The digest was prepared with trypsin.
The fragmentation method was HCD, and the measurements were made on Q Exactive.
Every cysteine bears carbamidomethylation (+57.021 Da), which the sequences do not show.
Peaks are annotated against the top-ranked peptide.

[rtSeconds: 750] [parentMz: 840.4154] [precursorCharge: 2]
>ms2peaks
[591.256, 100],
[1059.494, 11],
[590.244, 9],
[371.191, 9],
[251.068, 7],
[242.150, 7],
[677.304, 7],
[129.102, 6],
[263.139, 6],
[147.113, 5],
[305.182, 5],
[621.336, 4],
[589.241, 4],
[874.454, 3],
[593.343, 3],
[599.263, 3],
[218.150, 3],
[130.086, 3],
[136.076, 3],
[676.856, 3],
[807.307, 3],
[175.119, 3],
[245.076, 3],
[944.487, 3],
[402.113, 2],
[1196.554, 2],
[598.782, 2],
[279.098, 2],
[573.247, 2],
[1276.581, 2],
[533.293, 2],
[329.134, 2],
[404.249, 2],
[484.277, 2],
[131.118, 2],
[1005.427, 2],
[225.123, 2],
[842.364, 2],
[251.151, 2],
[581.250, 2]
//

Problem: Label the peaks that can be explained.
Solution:
147.113 y1 +K
218.150 y2 +A
305.182 y3 +S
404.249 y4 +V
533.293 y5 +E
1059.494 y10
1196.554 y11 +H
598.782 y11++
242.150 b2 +LQ
371.191 b3 +E
484.277 b4 +I
621.336 b5 +H
1276.581 b11
129.102 y1-H2O
130.086 y1-NH3
225.123 b2-NH3
593.343 a5

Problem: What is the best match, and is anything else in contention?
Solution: {"LQEIHPENADEVSAK": "99%"}

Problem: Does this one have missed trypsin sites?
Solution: No.